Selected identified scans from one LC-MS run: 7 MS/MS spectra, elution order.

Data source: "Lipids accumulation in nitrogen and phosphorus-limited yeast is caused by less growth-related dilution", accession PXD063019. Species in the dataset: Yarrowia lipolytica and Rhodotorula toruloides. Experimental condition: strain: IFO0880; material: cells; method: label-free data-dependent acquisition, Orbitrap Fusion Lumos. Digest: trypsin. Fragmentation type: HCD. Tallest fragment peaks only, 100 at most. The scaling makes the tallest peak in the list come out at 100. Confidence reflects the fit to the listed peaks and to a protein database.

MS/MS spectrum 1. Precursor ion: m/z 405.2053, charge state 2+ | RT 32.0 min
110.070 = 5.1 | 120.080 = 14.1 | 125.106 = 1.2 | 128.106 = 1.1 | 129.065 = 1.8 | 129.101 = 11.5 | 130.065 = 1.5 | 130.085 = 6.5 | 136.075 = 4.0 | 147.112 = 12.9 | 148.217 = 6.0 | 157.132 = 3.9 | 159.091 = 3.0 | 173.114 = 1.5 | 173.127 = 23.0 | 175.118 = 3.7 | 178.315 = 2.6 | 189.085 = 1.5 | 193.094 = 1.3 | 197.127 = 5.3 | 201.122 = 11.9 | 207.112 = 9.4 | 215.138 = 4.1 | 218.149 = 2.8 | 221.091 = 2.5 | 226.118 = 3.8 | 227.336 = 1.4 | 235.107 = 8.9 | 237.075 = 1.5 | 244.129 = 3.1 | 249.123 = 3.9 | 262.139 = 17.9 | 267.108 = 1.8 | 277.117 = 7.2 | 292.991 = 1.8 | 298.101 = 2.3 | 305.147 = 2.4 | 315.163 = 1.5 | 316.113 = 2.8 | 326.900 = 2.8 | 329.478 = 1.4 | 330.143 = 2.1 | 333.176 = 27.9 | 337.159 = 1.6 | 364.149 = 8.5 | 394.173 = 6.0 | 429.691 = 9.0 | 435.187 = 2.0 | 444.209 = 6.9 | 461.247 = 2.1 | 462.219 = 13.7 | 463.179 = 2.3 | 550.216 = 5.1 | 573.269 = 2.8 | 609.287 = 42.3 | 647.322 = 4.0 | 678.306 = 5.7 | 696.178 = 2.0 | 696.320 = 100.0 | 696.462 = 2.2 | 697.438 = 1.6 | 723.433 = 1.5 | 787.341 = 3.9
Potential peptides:
* ISFEADK (confidence 0.99)
Precursor error: -0.8 ppm
Ions assigned: {"147.112": "y(1)", "262.139": "y(2)", "333.176": "y(3)", "462.219": "y(4)", "609.287": "y(5)", "305.147": "y(5)^2+", "696.320": "y(6)", "201.122": "b(2)", "129.101": "y(1)-H2O", "130.085": "y(1)-NH3", "244.129": "y(2)-H2O", "315.163": "y(3)-H2O", "444.209": "y(4)-H2O", "678.306": "y(6)-H2O", "173.127": "a(2)", "207.112": "internal SF-CO", "235.107": "internal SF", "249.123": "internal FE-CO", "277.117": "internal FE", "298.101": "internal EAD-H2O", "316.113": "internal EAD", "364.149": "internal SFE", "435.187": "internal SFEA", "463.179": "internal FEAD", "120.080": "imm. F"}

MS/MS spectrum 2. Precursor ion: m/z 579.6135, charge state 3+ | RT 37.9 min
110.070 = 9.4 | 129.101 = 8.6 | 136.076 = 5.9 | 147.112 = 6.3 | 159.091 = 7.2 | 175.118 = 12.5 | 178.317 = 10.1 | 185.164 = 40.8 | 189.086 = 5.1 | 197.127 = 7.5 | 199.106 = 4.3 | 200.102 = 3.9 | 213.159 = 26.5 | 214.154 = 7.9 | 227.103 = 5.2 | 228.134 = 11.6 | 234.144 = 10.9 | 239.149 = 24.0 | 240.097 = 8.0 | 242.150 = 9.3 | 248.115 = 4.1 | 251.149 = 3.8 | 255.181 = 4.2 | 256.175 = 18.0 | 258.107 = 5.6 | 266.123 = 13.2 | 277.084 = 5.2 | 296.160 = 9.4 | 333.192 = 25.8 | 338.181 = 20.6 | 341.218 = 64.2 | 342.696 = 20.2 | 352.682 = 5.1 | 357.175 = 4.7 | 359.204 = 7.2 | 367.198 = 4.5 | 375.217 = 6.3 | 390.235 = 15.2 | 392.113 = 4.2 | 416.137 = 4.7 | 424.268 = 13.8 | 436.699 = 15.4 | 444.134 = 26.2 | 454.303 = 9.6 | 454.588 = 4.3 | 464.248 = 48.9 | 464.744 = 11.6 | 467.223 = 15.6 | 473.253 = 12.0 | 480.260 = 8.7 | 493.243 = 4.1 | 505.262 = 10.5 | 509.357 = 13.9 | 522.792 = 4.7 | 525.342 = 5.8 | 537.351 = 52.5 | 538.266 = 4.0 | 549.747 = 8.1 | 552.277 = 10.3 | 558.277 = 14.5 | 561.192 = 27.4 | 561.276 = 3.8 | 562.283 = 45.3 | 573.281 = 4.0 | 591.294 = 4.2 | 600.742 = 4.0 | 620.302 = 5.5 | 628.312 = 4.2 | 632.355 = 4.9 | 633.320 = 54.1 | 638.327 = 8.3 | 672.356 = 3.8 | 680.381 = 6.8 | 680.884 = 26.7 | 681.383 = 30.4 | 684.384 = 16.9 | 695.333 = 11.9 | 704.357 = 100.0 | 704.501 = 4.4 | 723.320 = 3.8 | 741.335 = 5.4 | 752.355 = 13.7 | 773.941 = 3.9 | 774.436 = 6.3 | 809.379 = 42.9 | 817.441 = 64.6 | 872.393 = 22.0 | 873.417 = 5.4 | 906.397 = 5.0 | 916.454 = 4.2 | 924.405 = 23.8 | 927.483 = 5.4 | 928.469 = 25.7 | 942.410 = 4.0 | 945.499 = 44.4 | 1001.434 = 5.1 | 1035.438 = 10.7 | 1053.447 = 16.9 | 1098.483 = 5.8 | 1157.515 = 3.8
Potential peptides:
* VRPAIM[Oxidation]EDGGDIEYR (confidence 0.99)
Precursor error: -0.7 ppm
Ions assigned: {"175.118": "y(1)", "338.181": "y(2)", "467.223": "y(3)", "695.333": "y(5)", "752.355": "y(6)", "809.379": "y(7)", "924.405": "y(8)", "1053.447": "y(9)", "600.742": "y(10)^2+", "741.335": "y(13)^2+", "256.175": "b(2)", "424.268": "b(4)", "537.351": "b(5)", "684.384": "b(6)", "342.696": "b(6)^2+", "493.243": "b(9)^2+", "1157.515": "b(11)", "906.397": "y(8)-H2O", "1035.438": "y(9)-H2O", "239.149": "b(2)-NH3", "509.357": "a(5)", "558.277": "p-CH4SO^3+", "392.113": "internal M[Oxidation]ED", "136.076": "imm. Y"}

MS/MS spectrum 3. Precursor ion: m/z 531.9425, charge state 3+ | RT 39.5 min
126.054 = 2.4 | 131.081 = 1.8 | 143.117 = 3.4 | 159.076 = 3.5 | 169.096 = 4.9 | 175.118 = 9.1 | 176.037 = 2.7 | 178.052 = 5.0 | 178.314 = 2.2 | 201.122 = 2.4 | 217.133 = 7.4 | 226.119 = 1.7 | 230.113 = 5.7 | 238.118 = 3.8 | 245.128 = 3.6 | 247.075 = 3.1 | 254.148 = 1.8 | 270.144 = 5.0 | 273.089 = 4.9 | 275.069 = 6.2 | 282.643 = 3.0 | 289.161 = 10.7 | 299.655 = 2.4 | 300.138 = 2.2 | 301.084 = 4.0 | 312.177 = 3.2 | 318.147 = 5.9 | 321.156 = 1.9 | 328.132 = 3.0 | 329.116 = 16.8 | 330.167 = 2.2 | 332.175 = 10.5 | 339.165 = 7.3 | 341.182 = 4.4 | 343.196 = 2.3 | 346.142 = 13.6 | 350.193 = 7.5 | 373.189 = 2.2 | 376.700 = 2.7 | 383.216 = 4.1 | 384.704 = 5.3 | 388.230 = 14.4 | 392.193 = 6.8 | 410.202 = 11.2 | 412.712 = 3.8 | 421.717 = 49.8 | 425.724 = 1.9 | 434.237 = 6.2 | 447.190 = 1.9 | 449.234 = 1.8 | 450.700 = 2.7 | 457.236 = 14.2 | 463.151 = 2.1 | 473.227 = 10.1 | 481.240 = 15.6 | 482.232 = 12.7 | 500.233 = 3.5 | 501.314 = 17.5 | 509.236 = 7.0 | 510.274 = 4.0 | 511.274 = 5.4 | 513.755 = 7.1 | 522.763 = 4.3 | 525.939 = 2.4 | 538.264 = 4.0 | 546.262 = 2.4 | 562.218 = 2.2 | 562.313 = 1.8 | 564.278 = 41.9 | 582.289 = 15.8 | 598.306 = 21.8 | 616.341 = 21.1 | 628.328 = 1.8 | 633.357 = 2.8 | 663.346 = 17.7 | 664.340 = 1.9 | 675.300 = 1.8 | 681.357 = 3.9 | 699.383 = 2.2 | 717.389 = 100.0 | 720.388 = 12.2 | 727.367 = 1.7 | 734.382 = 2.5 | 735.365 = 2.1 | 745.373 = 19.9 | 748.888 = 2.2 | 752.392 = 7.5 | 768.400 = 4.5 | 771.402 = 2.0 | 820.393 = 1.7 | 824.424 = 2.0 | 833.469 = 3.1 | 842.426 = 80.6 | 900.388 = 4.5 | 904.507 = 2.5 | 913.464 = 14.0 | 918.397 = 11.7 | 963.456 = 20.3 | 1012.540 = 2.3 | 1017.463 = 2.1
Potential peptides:
* [Acetyl]-PQAAATVAPFSQAHR (confidence 0.99)
Precursor error: -0.2 ppm
Ions assigned: {"175.118": "y(1)", "312.177": "y(2)", "383.216": "y(3)", "511.274": "y(4)", "598.306": "y(5)", "299.655": "y(5)^2+", "745.373": "y(6)", "373.189": "y(6)^2+", "842.426": "y(7)", "421.717": "y(7)^2+", "913.464": "y(8)", "457.236": "y(8)^2+", "1012.540": "y(9)", "628.328": "y(12)^2+", "339.165": "b(3)", "410.202": "b(4)", "481.240": "b(5)", "582.289": "b(6)", "681.357": "b(7)", "752.392": "b(8)", "727.367": "y(6)-H2O", "824.424": "y(7)-H2O", "412.712": "y(7)-H2O^2+", "321.156": "b(3)-H2O", "392.193": "b(4)-H2O", "564.278": "b(6)-H2O", "663.346": "b(7)-H2O", "734.382": "b(8)-H2O", "735.365": "b(8)-NH3", "525.939": "p-H2O^3+", "169.096": "internal AP", "201.122": "internal TV", "217.133": "internal PF-CO", "245.128": "internal PF", "343.196": "internal AATV"}

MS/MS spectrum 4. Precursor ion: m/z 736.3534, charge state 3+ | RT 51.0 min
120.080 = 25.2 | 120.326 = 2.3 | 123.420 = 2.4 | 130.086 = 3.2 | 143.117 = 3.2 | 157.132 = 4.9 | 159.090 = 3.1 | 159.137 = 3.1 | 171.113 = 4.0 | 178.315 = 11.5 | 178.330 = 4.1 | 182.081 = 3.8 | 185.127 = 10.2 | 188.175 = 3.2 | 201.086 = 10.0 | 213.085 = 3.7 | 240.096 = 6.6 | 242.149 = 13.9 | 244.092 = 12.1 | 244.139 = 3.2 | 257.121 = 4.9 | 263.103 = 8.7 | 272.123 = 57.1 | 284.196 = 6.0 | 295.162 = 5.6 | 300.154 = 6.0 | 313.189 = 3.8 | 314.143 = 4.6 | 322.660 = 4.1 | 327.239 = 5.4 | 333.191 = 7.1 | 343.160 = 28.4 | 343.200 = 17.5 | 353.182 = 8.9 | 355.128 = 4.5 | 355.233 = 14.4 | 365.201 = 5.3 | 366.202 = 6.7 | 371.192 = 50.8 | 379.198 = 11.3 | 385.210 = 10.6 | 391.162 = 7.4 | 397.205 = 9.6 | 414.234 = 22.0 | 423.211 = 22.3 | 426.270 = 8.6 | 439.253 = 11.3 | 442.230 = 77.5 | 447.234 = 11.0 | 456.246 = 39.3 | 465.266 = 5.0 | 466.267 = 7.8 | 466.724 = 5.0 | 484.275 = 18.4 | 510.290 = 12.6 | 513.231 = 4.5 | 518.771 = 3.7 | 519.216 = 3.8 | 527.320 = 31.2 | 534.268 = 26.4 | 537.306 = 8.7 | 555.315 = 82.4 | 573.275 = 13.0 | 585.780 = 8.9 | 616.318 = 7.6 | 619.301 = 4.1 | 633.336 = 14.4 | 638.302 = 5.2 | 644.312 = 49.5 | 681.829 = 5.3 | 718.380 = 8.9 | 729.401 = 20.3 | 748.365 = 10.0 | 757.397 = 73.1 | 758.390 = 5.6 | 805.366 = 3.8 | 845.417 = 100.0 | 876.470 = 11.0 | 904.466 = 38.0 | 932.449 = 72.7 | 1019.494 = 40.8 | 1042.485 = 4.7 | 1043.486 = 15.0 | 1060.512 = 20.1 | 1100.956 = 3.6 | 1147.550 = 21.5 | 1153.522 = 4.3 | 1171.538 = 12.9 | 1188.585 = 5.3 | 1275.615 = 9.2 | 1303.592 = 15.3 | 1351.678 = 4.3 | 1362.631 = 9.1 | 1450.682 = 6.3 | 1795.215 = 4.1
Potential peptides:
* SRGSGQALFDQQSPDVSGGWK (confidence 0.99)
Precursor error: -0.9 ppm
Ions assigned: {"333.191": "y(2)", "447.234": "y(4)", "534.268": "y(5)", "633.336": "y(6)", "748.365": "y(7)", "845.417": "y(8)", "423.211": "y(8)^2+", "932.449": "y(9)", "466.724": "y(9)^2+", "1060.512": "y(10)", "1303.592": "y(12)", "244.139": "b(2)", "573.275": "b(6)", "644.312": "b(7)", "322.660": "b(7)^2+", "757.397": "b(8)", "379.198": "b(8)^2+", "904.466": "b(9)", "1019.494": "b(10)", "1147.550": "b(11)", "1275.615": "b(12)", "638.302": "b(12)^2+", "1362.631": "b(13)", "681.829": "b(13)^2+", "130.086": "y(1)-NH3", "616.318": "y(6)-NH3", "1042.485": "y(10)-H2O", "1043.486": "y(10)-NH3", "1171.538": "y(11)-NH3", "585.780": "y(11)-H2O^2+", "314.143": "b(7)-NH3^2+", "729.401": "a(8)", "876.470": "a(9)", "157.132": "internal AL-CO", "185.127": "internal AL", "213.085": "internal PD", "244.092": "internal DQ", "263.103": "internal FD", "313.189": "internal QAL", "391.162": "internal FDQ", "513.231": "internal PDVSGG", "120.080": "imm. F", "159.090": "imm. W"}

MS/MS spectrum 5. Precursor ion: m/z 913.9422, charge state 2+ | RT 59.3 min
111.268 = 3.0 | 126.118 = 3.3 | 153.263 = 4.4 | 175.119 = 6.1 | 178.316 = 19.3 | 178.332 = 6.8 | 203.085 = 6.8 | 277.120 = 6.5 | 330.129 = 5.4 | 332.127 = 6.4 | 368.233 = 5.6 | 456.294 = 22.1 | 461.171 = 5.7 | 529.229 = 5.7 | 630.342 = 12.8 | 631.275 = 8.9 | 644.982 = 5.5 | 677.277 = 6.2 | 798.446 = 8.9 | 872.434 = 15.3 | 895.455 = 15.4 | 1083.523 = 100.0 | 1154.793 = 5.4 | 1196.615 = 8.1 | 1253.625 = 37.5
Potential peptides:
* MAEELGLPNPDEMRPK (confidence 0.90)
Precursor error: -0.2 ppm
Ions assigned: {"872.434": "y(7)", "1083.523": "y(9)", "1196.615": "y(10)", "1253.625": "y(11)", "203.085": "b(2)", "332.127": "b(3)", "461.171": "b(4)", "631.275": "b(6)", "330.129": "internal AEE"}

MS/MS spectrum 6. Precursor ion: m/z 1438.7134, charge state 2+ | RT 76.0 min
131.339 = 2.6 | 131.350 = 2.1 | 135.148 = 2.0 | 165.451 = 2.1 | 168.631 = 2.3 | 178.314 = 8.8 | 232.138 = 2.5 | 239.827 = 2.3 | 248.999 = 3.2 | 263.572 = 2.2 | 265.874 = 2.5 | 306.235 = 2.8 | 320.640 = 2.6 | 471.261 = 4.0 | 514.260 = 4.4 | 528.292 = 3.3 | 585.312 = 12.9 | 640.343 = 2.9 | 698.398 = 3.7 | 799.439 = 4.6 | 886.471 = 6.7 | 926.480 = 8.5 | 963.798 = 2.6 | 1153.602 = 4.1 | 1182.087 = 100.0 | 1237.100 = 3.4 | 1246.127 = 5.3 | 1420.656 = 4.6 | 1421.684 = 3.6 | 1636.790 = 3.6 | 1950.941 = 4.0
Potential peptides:
* VASQQPPFAGGISSSSSMSALSTLGGPAAGR (confidence 0.90)
Precursor error: -0.4 ppm
Ions assigned: {"232.138": "y(2)", "471.261": "y(5)", "528.292": "y(6)", "585.312": "y(7)", "698.398": "y(8)", "799.439": "y(9)", "886.471": "y(10)", "1636.790": "y(18)", "1950.941": "y(22)", "1182.087": "y(26)^2+", "1246.127": "y(27)^2+", "514.260": "b(5)", "926.480": "b(9)", "1153.602": "b(12)", "1237.100": "y(27)-H2O^2+"}

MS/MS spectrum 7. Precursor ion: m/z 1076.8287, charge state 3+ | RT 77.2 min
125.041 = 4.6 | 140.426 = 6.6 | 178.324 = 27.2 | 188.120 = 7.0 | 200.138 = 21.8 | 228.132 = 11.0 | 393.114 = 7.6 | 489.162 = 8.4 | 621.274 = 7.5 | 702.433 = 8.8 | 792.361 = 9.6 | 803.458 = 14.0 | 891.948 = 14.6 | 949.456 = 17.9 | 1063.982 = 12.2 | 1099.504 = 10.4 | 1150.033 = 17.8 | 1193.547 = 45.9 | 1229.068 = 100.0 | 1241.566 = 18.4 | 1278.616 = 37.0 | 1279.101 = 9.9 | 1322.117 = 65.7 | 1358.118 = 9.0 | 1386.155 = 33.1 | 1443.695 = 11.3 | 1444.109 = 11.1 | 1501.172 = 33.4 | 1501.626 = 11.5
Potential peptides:
* NLDDGASVASTANDDLLSLDGMSTMGSTTGRR (confidence 0.90)
Precursor error: -0.9 ppm
Ions assigned: {"1241.566": "y(12)", "891.948": "y(17)^2+", "949.456": "y(18)^2+", "1063.982": "y(20)^2+", "1099.504": "y(21)^2+", "1150.033": "y(22)^2+", "1193.547": "y(23)^2+", "1229.068": "y(24)^2+", "1278.616": "y(25)^2+", "1322.117": "y(26)^2+", "1386.155": "y(28)^2+", "1501.172": "y(30)^2+", "228.132": "b(2)", "200.138": "a(2)"}